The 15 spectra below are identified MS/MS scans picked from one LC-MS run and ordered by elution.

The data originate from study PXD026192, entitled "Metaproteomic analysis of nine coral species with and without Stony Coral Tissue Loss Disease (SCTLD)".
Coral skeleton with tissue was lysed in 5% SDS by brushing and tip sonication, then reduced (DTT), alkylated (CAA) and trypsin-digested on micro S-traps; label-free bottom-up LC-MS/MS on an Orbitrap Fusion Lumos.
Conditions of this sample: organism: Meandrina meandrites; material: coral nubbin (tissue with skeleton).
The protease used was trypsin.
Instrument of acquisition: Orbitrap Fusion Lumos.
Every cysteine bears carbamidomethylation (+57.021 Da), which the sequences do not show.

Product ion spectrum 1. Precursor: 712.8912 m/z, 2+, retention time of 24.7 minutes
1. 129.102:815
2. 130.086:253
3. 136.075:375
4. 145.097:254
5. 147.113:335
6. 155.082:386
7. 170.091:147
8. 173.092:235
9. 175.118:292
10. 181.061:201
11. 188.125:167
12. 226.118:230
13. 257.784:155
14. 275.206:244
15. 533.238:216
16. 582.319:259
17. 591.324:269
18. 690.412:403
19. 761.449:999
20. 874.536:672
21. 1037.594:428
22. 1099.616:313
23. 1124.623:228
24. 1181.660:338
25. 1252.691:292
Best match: ATAGSYIASQTVKK [99%]
Assignments: 147.113 y(1) | 275.206 y(2) | 690.412 y(6) | 761.449 y(7) | 874.536 y(8) | 1037.594 y(9) | 1124.623 y(10) | 1181.660 y(11) | 591.324 y(11)^2+ | 1252.691 y(12) | 173.092 b(2) | 129.102 y(1)-18 | 130.086 y(1)-17 | 582.319 y(11)-18^2+ | 155.082 b(2)-18 | 226.118 b(3)-18 | 533.238 b(6)-18 | 145.097 a(2) | 136.075 Imm-Y

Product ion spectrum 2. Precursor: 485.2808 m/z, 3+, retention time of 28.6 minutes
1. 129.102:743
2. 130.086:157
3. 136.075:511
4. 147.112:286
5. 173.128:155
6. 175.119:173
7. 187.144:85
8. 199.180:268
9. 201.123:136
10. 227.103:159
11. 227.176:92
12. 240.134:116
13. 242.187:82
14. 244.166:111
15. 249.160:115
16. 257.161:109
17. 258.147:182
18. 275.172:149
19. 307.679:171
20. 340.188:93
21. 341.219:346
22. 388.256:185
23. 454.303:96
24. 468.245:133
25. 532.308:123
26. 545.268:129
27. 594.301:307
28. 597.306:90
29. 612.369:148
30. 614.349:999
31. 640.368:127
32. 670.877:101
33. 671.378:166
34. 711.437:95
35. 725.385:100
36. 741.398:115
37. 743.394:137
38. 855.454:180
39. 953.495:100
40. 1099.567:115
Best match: ILKEQVEPEIQK [99%]
Assignments: 147.112 y(1) | 275.172 y(2) | 388.256 y(3) | 614.349 y(5) | 307.679 y(5)^2+ | 743.394 y(6) | 1099.567 y(9) | 670.877 y(11)^2+ | 227.176 b(2) | 612.369 b(5) | 711.437 b(6) | 129.102 y(1)-18 | 130.086 y(1)-17 | 257.161 y(2)-18 | 258.147 y(2)-17 | 725.385 y(6)-18 | 953.495 y(8)-17 | 199.180 a(2) | 227.103 int. EP | 242.187 int. LK | 340.188 int. PEI | 468.245 int. PEIQ | 671.378 y(11)^2+ iso1

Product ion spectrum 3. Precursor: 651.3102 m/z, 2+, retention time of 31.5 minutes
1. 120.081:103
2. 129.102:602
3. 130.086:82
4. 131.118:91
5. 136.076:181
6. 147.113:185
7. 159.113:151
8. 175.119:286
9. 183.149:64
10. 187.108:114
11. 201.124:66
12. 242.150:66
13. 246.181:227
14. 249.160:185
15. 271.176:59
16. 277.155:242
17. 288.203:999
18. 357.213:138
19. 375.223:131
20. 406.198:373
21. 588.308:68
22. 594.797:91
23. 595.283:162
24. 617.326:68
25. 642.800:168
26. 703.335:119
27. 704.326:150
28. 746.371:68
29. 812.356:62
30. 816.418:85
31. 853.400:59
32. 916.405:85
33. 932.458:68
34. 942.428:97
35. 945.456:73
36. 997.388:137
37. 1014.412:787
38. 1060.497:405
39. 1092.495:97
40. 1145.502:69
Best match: RYEFSESDLR [99%]
Assignments: 175.119 y(1) | 288.203 y(2) | 853.400 y(7) | 1145.502 y(9) | 812.356 b(6) | 1014.412 b(8) | 271.176 y(2)-17 | 997.388 b(8)-17 | 642.800 parent-17^2+ | 120.081 Imm-F | 136.076 Imm-Y

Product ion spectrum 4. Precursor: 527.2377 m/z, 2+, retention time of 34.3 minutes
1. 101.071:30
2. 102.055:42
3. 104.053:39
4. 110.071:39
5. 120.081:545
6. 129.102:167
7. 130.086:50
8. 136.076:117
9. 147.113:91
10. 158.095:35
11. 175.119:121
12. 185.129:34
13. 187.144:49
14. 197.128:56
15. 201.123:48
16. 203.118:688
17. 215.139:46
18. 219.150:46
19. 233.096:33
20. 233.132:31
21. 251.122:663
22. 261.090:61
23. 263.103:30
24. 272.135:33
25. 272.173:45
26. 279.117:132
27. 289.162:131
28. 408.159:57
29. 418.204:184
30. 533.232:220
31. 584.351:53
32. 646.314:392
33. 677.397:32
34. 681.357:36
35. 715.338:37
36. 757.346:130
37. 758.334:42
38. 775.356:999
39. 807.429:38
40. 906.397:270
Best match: FMELDENR [99%]
Assignments: 175.119 y(1) | 289.162 y(2) | 418.204 y(3) | 533.232 y(4) | 646.314 y(5) | 775.356 y(6) | 906.397 y(7) | 279.117 b(2) | 408.159 b(3) | 158.095 y(1)-17 | 272.135 y(2)-17 | 757.346 y(6)-18 | 758.334 y(6)-17 | 251.122 a(2) | 233.096 int. ME-28 | 261.090 int. ME | 102.055 Imm-E | 104.053 Imm-M | 120.081 Imm-F

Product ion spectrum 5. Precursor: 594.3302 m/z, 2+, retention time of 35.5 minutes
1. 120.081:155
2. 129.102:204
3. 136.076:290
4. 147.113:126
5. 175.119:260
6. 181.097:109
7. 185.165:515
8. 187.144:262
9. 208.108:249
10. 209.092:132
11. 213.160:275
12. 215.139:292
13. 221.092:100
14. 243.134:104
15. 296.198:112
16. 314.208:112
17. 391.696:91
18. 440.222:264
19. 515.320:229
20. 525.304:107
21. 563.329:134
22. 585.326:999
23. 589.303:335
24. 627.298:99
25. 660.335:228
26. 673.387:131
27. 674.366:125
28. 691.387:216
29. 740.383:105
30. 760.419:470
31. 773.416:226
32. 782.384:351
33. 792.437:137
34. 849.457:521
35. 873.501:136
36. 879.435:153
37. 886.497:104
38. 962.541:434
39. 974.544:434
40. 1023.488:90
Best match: QPIGTQQFIR [99%]
Assignments: 175.119 y(1) | 563.329 y(4) | 691.387 y(5) | 792.437 y(6) | 849.457 y(7) | 962.541 y(8) | 674.366 y(5)-17 | 208.108 b(2)-18 | 209.092 b(2)-17 | 585.326 parent-18^2+ | 120.081 Imm-F

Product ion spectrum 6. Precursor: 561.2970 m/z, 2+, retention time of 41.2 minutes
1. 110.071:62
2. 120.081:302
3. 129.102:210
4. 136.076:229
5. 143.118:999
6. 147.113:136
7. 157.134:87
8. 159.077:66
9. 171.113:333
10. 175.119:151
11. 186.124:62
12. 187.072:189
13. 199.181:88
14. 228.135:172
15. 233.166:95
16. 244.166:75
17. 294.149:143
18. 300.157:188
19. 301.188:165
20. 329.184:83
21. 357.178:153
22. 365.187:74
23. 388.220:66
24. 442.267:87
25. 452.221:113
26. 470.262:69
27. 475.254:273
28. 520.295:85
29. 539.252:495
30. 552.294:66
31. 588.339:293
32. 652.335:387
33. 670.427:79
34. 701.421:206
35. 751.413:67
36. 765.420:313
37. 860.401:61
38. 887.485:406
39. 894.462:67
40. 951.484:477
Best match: GIGELISSAM(+15.99)K [99%]
Assignments: 147.113 y(1) | 294.149 y(2) | 365.187 y(3) | 452.221 y(4) | 539.252 y(5) | 652.335 y(6) | 765.420 y(7) | 894.462 y(8) | 951.484 y(9) | 171.113 b(2) | 228.135 b(3) | 357.178 b(4) | 470.262 b(5) | 129.102 y(1)-18 | 301.188 y(3)-64 | 388.220 y(4)-64 | 475.254 y(5)-64 | 588.339 y(6)-64 | 701.421 y(7)-64 | 887.485 y(9)-64 | 143.118 a(2) | 329.184 a(4) | 442.267 a(5) | 552.294 parent-18^2+ | 159.077 int. SA | 187.072 int. GE | 300.157 int. IGE

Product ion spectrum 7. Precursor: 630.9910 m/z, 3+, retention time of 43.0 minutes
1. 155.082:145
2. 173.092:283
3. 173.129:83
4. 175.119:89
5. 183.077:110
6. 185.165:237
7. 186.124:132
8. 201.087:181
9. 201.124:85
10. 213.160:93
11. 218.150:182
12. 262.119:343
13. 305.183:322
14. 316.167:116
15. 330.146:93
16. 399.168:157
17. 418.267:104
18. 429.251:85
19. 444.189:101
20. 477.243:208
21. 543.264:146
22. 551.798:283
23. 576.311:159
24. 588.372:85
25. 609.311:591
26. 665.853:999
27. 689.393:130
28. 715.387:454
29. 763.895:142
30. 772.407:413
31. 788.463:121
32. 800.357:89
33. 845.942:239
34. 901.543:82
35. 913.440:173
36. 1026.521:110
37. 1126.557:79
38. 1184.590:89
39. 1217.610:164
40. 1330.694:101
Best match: EAFNVIDQDRDGIISAK [99%]
Assignments: 218.150 y(2) | 305.183 y(3) | 418.267 y(4) | 588.372 y(6) | 551.798 y(10)^2+ | 1217.610 y(11) | 609.311 y(11)^2+ | 1330.694 y(12) | 665.853 y(12)^2+ | 715.387 y(13)^2+ | 772.407 y(14)^2+ | 845.942 y(15)^2+ | 201.087 b(2) | 201.124 y(2)-17 | 763.895 y(14)-17^2+ | 183.077 b(2)-18 | 330.146 b(3)-18 | 444.189 b(4)-18 | 173.092 a(2) | 185.165 int. VI-28 | 213.160 int. VI | 262.119 int. FN

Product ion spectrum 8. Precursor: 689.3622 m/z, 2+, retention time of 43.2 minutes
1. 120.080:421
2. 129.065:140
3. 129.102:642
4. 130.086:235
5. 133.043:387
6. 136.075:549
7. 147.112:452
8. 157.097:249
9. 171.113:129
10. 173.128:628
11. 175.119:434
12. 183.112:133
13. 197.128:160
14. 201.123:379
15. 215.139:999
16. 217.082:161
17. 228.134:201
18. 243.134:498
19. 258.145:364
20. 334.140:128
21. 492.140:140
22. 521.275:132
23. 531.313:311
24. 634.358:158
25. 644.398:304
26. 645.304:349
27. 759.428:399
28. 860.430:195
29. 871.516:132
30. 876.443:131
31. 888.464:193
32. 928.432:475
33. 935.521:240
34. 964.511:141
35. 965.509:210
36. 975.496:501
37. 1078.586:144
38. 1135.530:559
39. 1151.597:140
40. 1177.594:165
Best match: SIGFIGHYLDQK [90%]
Assignments: 147.112 y(1) | 860.430 y(7) | 1177.594 y(10) | 201.123 b(2) | 258.145 b(3) | 129.102 y(1)-18 | 130.086 y(1)-17 | 183.112 b(2)-18 | 173.128 a(2) | 120.080 Imm-F | 136.075 Imm-Y
Probably mixed in: VGASESTLLNM(+15.99)LK, charge 2, m/z 689.87; its peaks: 157.097 b(2) | 228.134 b(3) | 521.275 y(4) | 634.358 y(5) | 935.521 y(8) | 1151.597 y(10)

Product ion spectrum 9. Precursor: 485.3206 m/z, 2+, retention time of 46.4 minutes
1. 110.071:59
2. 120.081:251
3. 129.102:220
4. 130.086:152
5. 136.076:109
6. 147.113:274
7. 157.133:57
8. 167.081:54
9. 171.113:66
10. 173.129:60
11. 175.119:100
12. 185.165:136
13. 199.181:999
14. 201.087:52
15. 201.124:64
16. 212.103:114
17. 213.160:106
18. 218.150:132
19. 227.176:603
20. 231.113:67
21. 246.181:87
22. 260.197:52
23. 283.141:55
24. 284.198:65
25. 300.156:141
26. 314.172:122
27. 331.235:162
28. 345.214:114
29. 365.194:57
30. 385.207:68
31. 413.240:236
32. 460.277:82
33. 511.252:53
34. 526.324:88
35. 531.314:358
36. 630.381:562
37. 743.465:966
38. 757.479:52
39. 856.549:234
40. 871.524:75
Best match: ILIVAELAK [99%]
Assignments: 147.113 y(1) | 218.150 y(2) | 331.235 y(3) | 460.277 y(4) | 531.314 y(5) | 630.381 y(6) | 743.465 y(7) | 856.549 y(8) | 227.176 b(2) | 129.102 y(1)-18 | 130.086 y(1)-17 | 201.124 y(2)-17 | 199.181 a(2) | 171.113 int. VA | 185.165 int. IV-28 | 201.087 int. AE | 213.160 int. IV | 284.198 int. IVA | 300.156 int. VAE | 314.172 int. AEL | 385.207 int. AELA | 413.240 int. IVAE

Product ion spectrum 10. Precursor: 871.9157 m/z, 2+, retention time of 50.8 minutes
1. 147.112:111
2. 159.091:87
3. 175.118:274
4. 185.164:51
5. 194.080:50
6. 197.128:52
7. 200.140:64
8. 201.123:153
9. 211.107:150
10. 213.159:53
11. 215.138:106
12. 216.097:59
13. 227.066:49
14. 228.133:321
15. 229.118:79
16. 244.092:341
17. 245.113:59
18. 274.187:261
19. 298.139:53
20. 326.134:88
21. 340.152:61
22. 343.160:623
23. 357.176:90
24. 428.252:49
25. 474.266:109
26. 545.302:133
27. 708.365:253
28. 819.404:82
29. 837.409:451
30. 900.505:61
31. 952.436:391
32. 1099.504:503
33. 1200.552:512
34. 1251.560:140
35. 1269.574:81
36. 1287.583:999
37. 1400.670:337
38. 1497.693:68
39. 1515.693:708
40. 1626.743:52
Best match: VQDLSTFDEYAAEVR [99%]
Assignments: 175.118 y(1) | 274.187 y(2) | 474.266 y(4) | 545.302 y(5) | 708.365 y(6) | 837.409 y(7) | 952.436 y(8) | 1099.504 y(9) | 1200.552 y(10) | 1287.583 y(11) | 1400.670 y(12) | 1515.693 y(13) | 228.133 b(2) | 343.160 b(3) | 819.404 y(7)-18 | 1497.693 y(13)-18 | 211.107 b(2)-17 | 326.134 b(3)-17 | 1251.560 b(11)-18 | 200.140 a(2) | 201.123 int. LS | 216.097 int. QD-28 | 229.118 int. DL | 244.092 int. QD | 357.176 int. QDL

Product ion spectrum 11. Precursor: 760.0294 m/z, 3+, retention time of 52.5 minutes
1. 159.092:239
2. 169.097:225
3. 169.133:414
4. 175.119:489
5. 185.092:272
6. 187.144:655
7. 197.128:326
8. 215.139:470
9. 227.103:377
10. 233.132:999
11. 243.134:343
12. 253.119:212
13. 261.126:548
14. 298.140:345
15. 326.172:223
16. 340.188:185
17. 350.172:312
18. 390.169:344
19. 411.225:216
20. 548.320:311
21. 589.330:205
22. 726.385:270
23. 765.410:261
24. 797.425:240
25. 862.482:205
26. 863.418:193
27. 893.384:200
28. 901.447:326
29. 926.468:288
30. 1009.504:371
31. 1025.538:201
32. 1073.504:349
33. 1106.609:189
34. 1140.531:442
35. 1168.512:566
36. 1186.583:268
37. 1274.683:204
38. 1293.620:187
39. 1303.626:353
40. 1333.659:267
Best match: M(+15.99)LESPELEFIM(+15.99)EAHNGLSAK [99%]
Assignments: 589.330 y(6) | 726.385 y(7) | 797.425 y(8) | 926.468 y(9) | 1073.504 y(10) | 1186.583 y(11) | 1333.659 y(12) | 901.447 y(16)^2+ | 261.126 b(2) | 390.169 b(3) | 1009.504 y(10)-64 | 197.128 b(2)-64 | 326.172 b(3)-64 | 233.132 a(2) | 340.188 int. PEL

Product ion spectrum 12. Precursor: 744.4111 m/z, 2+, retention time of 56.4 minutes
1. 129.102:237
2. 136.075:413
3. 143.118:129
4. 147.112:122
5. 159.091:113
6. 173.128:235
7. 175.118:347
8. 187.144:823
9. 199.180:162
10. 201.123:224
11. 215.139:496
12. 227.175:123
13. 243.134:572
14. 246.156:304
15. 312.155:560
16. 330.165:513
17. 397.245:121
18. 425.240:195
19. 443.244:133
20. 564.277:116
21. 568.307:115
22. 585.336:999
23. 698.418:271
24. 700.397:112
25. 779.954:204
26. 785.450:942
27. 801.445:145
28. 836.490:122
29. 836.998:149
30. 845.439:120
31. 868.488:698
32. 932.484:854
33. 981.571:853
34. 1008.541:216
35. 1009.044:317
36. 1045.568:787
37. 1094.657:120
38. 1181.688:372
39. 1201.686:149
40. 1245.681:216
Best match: IESILM(+15.99)SLPLEAR [99%]
Assignments: 175.118 y(1) | 246.156 y(2) | 585.336 y(5) | 698.418 y(6) | 785.450 y(7) | 932.484 y(8) | 1045.568 y(9) | 1245.681 y(11) | 243.134 b(2) | 330.165 b(3) | 443.244 b(4) | 568.307 y(5)-17 | 868.488 y(8)-64 | 981.571 y(9)-64 | 1094.657 y(10)-64 | 1181.688 y(11)-64 | 312.155 b(3)-18 | 425.240 b(4)-18 | 215.139 a(2) | 173.128 int. SI-28 | 199.180 int. IL-28 | 201.123 int. SI | 227.175 int. IL

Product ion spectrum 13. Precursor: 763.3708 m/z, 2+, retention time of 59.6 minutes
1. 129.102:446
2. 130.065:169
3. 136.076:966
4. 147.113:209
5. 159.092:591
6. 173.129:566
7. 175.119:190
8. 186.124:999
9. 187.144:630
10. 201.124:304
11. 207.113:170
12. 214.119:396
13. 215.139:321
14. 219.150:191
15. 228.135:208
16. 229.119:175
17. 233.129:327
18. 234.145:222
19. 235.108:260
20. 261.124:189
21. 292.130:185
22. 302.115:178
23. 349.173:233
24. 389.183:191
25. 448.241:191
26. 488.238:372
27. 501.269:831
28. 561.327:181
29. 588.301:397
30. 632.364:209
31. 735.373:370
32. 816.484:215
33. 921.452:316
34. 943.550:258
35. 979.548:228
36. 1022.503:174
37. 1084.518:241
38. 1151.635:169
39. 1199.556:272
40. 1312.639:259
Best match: NVLDYWFSPGAEK [99%]
Assignments: 147.113 y(1) | 501.269 y(5) | 588.301 y(6) | 735.373 y(7) | 921.452 y(8) | 1084.518 y(9) | 1199.556 y(10) | 1312.639 y(11) | 214.119 b(2) | 129.102 y(1)-18 | 186.124 a(2) | 201.124 int. LD-28 | 207.113 int. FS-28 | 229.119 int. LD | 235.108 int. FS | 389.183 int. FSPG | 136.076 Imm-Y | 159.092 Imm-W

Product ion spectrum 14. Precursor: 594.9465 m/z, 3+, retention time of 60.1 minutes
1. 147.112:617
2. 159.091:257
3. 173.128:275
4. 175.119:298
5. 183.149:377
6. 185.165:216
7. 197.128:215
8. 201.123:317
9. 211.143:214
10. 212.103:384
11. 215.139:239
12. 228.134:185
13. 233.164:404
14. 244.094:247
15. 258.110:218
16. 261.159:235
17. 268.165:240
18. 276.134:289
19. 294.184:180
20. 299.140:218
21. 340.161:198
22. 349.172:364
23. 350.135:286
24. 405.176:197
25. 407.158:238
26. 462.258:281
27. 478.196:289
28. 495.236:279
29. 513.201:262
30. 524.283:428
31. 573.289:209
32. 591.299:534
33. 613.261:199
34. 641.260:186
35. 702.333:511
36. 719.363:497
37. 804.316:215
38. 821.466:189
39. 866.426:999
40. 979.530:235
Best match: YQDAYYIFQELSDK [99%]
Assignments: 147.112 y(1) | 349.172 y(3) | 462.258 y(4) | 591.299 y(5) | 719.363 y(6) | 866.426 y(7) | 407.158 b(3) | 478.196 b(4) | 641.260 b(5) | 804.316 b(6) | 573.289 y(5)-18 | 702.333 y(6)-17 | 613.261 a(5) | 173.128 int. LS-28 | 201.123 int. LS | 233.164 int. IF-28 | 244.094 int. QD | 258.110 int. QE | 261.159 int. IF | 276.134 int. FQ | 350.135 int. DAY | 405.176 int. FQE | 513.201 int. DAYY

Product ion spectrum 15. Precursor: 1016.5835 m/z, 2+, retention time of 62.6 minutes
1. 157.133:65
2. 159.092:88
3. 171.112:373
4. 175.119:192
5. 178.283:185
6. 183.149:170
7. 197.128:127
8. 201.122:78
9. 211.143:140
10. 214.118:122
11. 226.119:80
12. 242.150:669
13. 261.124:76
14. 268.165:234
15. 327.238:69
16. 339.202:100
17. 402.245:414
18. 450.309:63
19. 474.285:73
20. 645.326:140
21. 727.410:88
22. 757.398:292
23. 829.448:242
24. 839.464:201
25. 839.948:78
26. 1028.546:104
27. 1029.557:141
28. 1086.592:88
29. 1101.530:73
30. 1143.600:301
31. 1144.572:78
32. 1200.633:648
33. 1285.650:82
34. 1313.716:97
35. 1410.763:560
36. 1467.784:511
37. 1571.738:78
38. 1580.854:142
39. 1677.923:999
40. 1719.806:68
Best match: AVALPLGPIGGGSIALAGDGGLR [99%]
Assignments: 175.119 y(1) | 402.245 y(4) | 645.326 y(7) | 829.448 y(9) | 1029.557 y(11) | 1086.592 y(12) | 1143.600 y(13) | 1200.633 y(14) | 1313.716 y(15) | 1410.763 y(16) | 1467.784 y(17) | 1580.854 y(18) | 1677.923 y(19) | 839.464 y(19)^2+ | 171.112 b(2) | 242.150 b(3) | 183.149 int. LP-28 | 201.122 int. SI | 211.143 int. LP | 268.165 int. PLG